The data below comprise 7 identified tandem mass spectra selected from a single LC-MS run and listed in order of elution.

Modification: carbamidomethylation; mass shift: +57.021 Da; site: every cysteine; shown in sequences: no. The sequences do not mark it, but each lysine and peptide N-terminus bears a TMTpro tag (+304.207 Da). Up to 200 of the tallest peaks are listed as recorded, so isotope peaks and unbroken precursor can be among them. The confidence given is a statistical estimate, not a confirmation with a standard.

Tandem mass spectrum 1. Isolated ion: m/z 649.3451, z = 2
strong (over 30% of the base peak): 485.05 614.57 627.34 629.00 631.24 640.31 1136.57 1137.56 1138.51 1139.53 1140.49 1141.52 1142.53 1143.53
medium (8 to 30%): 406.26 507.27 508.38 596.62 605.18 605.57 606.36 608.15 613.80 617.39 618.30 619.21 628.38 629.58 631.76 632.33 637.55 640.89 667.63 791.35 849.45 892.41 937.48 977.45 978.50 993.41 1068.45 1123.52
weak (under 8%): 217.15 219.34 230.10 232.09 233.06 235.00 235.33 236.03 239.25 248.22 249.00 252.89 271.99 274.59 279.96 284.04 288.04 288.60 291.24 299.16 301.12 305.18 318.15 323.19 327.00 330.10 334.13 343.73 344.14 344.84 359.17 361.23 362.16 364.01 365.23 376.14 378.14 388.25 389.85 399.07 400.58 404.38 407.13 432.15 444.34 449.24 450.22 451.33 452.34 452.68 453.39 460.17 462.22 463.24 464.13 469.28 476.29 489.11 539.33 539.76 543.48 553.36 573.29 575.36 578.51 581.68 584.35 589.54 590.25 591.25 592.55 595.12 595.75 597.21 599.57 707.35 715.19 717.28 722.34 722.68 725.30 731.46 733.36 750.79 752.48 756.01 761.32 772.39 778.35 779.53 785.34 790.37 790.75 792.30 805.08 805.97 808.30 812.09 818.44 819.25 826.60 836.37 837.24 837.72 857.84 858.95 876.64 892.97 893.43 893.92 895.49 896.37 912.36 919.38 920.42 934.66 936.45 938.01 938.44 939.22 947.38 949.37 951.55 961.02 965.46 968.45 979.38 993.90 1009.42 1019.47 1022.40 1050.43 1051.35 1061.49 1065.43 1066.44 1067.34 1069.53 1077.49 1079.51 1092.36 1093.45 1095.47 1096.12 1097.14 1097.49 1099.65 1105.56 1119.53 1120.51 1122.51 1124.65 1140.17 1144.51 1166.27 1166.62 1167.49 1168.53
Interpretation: TTTGGNTWR
Certainty: 90%
Runners-up: n/a
Chemical formula: C49[13C]7H89N15[15N]2O18
Source protein: Phospho-2-dehydro-3-deoxyheptonate aldolase (KY5_2099c, A0A291Q6K7)
Species: Streptomyces formicae
Matched peaks: y2 +WR 361.23, y3 +T 462.22, y7 791.35, y8 +T 892.41, b1 +T 406.26, b2 +T 507.27, b6 836.37, b7 +T 937.48, b8 +W 1123.52, y2-NH3 344.14, b3-H2O 590.25, b6-H2O 818.44, b7-H2O 919.38, b8-H2O 1105.56, p-H2O++ 640.31, b1 M+1 407.13, y7 M+1 792.30, b6-H2O M+1 819.25, b6 M+1 837.24, b8 M+1 1124.65

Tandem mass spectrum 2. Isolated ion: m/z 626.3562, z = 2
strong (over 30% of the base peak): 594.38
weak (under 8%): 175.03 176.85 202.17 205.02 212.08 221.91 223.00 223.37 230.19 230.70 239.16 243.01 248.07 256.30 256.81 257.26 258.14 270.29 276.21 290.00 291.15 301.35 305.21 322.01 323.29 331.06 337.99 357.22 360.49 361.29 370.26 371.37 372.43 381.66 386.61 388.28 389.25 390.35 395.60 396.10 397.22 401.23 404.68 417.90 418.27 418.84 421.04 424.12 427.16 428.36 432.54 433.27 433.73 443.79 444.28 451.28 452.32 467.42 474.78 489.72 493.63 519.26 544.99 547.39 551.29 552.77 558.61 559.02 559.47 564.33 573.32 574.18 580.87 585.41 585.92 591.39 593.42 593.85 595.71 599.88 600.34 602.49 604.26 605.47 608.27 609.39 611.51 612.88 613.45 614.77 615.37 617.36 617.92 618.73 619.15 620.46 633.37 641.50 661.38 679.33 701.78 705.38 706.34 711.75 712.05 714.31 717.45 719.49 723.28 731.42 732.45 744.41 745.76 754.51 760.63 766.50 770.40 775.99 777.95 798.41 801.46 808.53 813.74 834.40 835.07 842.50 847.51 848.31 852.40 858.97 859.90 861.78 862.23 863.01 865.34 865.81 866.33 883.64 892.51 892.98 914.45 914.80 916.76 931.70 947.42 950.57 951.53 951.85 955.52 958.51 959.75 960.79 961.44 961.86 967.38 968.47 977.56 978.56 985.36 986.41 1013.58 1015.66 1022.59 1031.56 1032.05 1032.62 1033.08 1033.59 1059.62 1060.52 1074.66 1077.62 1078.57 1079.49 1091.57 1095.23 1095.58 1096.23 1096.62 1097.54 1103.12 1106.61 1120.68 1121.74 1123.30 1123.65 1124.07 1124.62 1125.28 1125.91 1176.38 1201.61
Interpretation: LENM(+15.99)GLVR
Certainty: 90%
Runners-up: n/a
Chemical formula: C47[13C]7H95N13[15N]2O16S
Source protein: FAD-binding protein (KY5_6674, A0A291QJE3)
Species: Streptomyces formicae
Matched peaks: p-H2O++ 617.36

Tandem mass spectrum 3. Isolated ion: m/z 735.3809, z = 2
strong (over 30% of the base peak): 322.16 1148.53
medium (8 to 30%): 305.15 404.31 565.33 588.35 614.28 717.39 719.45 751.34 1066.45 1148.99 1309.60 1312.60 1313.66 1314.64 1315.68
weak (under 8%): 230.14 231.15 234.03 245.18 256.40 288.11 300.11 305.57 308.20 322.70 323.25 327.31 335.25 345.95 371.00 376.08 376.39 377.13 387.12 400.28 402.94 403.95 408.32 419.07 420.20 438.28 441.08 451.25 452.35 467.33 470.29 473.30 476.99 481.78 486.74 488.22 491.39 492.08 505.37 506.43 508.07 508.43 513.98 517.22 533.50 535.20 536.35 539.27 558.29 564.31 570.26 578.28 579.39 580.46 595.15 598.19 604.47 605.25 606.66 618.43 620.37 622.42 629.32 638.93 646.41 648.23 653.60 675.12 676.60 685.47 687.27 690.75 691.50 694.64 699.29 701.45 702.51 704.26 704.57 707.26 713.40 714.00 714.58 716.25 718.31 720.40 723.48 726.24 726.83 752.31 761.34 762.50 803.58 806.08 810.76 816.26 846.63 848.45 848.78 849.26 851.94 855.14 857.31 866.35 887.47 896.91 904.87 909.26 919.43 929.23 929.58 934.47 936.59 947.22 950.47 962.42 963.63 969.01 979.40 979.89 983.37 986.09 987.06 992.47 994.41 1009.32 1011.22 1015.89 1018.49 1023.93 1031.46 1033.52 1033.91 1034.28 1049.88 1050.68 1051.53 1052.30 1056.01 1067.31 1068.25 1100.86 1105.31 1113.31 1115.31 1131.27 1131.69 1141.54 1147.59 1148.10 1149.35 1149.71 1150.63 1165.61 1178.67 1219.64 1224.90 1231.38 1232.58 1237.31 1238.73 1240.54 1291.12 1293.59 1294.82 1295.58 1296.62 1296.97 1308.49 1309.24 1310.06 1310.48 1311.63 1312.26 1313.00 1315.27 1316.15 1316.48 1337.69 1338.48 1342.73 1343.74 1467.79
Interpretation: VSLDENADFR
Certainty: 99%
Runners-up: n/a
Chemical formula: C57[13C]7H101N15[15N]2O22
Source protein: Succinate--CoA ligase [ADP-forming] subunit beta (sucC, A0A291QEH8)
Species: Streptomyces formicae
Matched peaks: y2 +FR 322.16, y5 +NAD 622.42, y6 +E 751.34, y7 +D 866.35, y8 +L 979.40, y9 +S 1066.45, b1 +V 404.31, b2 +S 491.39, b4 +LD 719.45, b5 +E 848.45, b7 +NA 1033.52, b8 +D 1148.53, b9 +F 1295.58, y2-NH3 305.15, y3-NH3 420.20, a4 691.50, b4 M+1 720.40, y6 M+1 752.31, y9 M+1 1067.31, b9 M+1 1296.62

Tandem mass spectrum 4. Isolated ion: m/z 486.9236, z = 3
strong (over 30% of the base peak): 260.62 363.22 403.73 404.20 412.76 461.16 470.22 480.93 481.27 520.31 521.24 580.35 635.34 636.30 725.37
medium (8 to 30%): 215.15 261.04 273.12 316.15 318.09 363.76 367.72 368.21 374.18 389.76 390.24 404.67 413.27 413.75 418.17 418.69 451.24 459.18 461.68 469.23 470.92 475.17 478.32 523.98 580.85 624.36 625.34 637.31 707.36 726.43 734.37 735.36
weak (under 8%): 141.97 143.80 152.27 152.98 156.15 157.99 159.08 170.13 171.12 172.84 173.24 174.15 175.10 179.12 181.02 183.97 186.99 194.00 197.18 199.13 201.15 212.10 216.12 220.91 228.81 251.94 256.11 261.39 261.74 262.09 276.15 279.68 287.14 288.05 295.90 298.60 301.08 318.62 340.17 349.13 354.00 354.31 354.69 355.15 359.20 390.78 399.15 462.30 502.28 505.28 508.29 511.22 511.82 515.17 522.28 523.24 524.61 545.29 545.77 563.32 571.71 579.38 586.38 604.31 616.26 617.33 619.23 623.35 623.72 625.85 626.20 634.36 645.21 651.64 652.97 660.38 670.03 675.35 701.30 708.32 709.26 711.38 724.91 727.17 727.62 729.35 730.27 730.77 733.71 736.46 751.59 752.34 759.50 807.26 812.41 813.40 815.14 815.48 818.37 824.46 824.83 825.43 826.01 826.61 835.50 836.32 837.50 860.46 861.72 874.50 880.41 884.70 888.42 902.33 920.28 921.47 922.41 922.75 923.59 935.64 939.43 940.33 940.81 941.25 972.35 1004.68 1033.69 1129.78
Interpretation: DGFTVDPTFR
Certainty: 90%
Runners-up: n/a
Chemical formula: C60[13C]7H100N14[15N]2O20
Source protein: Glutathione hydrolase proenzyme (KY5_6696, A0A291QJS0)
Species: Streptomyces formicae
Matched peaks: y4 520.31, y4++ 260.62, y5 +D 635.34, y5++ 318.09, y6 +V 734.37, y6++ 367.72, y7++ +T 418.69, b3 +DGF 624.36, b4 +T 725.37, b5 +V 824.46, b5++ 412.76, b6 +D 939.43, b6++ 470.22, y4-H2O 502.28, y5-H2O 617.33, b2-H2O 459.18, b4-H2O 707.36, b5-H2O++ 403.73, b6-H2O 921.47, b6-H2O++ 461.16, p-H2O+++ 481.27, b3 M+1 625.34, b4-H2O M+1 708.32, b6-H2O M+1 922.41

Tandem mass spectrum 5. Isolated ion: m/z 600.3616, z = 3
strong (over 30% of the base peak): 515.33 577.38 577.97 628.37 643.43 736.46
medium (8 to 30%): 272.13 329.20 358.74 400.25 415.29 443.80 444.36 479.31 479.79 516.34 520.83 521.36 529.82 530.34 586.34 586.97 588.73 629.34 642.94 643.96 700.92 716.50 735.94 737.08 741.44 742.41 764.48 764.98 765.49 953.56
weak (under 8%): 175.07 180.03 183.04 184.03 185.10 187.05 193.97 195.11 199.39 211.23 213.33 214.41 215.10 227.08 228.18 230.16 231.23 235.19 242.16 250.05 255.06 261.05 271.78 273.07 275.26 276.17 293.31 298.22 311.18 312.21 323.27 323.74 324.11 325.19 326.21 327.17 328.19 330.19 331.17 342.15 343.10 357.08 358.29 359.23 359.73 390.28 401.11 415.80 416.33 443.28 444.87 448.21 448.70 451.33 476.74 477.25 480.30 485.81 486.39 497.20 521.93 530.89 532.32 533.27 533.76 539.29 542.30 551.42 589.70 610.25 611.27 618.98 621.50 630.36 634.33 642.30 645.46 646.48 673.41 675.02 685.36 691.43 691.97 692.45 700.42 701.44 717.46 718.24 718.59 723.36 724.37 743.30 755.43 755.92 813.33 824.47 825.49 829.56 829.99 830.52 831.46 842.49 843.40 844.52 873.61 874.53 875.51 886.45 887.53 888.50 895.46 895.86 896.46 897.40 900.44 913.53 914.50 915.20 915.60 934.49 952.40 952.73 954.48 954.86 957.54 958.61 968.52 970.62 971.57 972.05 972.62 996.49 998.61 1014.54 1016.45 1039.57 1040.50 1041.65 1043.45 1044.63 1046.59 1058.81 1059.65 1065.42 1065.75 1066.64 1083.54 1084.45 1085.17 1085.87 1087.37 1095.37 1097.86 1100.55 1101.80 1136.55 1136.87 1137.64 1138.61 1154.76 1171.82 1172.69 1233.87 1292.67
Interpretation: QVLALGATLLDAGPR
Certainty: 99%
Runners-up: n/a
Chemical formula: C74[13C]7H140N20[15N]2O23
Source protein: VOC domain-containing protein (KY5_3216c, A0A291Q9X0)
Species: Streptomyces formicae
Matched peaks: y2 +PR 272.13, y3 +G 329.20, y4 +A 400.25, y5 +D 515.33, y6 +L 628.37, y7 +L 741.44, y8 +T 842.49, y9 +A 913.53, y10 +G 970.62, y10++ 485.81, y11++ +L 542.30, y12++ +A 577.97, b2 +QV 532.32, b3 +L 645.46, b4 +A 716.50, b4++ 358.74, b5 +L 829.56, b5++ 415.29, b6++ +G 443.80, b7++ +A 479.31, b8++ +T 529.82, b9++ +L 586.34, b10++ +L 642.94, b11++ +D 700.92, b12++ +A 735.94, b13++ +G 764.48, y10-NH3 953.56, b8-H2O++ 520.83, b9-H2O++ 577.38, y5 M+1 516.34, b3 M+1 646.48, b4 M+1 717.46, y10-NH3 M+1 954.48

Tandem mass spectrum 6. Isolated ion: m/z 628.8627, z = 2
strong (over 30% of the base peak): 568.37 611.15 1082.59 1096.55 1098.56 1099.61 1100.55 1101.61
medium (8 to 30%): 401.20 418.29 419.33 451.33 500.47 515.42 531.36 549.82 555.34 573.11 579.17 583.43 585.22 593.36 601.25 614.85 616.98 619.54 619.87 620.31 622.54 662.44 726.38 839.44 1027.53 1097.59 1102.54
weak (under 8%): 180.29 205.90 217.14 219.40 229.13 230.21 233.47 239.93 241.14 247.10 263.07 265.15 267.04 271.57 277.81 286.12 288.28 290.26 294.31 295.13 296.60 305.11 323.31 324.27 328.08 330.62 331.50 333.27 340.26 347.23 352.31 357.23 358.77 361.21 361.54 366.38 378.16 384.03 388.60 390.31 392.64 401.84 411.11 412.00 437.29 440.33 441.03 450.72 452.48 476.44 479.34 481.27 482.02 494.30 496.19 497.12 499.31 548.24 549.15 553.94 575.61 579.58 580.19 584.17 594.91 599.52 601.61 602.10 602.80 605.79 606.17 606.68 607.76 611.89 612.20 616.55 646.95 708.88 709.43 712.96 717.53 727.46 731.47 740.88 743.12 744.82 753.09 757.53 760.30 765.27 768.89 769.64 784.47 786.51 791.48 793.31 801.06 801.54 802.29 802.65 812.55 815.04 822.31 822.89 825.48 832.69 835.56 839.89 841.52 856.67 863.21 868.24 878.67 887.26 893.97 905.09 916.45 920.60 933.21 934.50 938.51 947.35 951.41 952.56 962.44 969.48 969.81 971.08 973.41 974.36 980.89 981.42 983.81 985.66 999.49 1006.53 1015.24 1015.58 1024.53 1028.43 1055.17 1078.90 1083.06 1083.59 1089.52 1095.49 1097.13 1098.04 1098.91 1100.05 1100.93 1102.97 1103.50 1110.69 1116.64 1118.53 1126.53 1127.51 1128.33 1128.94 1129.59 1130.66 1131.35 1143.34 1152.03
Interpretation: LIMCFLR
Certainty: 90%
Runners-up: n/a
Chemical formula: C51[13C]7H98N12[15N]2O12S2
Matched peaks: y2 +LR 288.28, y5 +MCF 726.38, y6 +I 839.44, b1 +L 418.29, b2 +I 531.36, b3 +M 662.44, b5 +CF 969.48, b6 +L 1082.59, a1 390.31, p-H2O++ 619.87, b1 M+1 419.33, y5 M+1 727.46

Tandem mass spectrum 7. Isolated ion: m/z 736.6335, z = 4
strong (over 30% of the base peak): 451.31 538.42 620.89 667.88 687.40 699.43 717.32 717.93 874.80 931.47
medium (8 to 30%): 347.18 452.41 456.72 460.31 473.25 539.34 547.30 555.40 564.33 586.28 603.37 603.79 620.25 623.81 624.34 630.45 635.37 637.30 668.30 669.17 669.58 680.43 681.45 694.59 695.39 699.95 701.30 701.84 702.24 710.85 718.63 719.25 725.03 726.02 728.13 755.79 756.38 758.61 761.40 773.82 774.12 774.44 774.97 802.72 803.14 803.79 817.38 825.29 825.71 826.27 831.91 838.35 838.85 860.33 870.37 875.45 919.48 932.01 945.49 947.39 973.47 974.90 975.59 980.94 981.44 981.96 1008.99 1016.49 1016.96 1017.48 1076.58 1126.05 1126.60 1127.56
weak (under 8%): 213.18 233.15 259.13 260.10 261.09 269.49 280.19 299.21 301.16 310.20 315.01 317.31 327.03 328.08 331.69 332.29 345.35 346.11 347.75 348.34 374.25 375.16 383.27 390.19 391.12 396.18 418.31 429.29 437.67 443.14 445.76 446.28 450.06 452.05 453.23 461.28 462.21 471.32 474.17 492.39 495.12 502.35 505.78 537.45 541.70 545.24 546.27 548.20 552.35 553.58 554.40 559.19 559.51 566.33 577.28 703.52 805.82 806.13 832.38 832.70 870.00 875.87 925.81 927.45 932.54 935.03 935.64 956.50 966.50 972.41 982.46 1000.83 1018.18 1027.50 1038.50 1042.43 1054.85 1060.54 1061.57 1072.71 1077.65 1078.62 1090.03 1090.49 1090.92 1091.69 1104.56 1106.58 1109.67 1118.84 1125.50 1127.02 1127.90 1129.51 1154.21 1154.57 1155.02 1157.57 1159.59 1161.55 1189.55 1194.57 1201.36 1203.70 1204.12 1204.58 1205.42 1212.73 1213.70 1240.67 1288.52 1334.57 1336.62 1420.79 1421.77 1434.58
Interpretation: LEPDDAMEEVLEDAVAFAGVSK
Certainty: 99%
Runners-up: n/a
Chemical formula: C117[13C]14H209N25[15N]4O44S
Source protein: Iron-sulfur cluster assembly scaffold protein for SUF system, SufE2 (KY5_1841c, A0A291Q568)
Species: Streptomyces formicae
Matched peaks: y1 +K 451.31, y2 +S 538.42, y3 +V 637.30, y4 +G 694.59, y11++ 699.43, y14++ +EVL 870.37, b1 +L 418.31, b2 +E 547.30, b6 945.49, b7 +M 1076.58, b9 +EE 1334.57, b9++ 667.88, b10++ +V 717.32, b11++ +L 773.82, b12++ +E 838.35, b14++ +DA 931.47, b15++ +V 980.94, b16++ +A 1016.49, y2 M+1 539.34, b7 M+1 1077.65

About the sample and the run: Organism(s): Streptomyces formicae. Conditions of this sample: material: whole-cell biomass; medium: SFM agar; time: 5 days growth. Digest: trypsin. How were the spectra acquired? On Orbitrap Eclipse, using CID. Expect fragment mass errors of up to 0.5 m/z.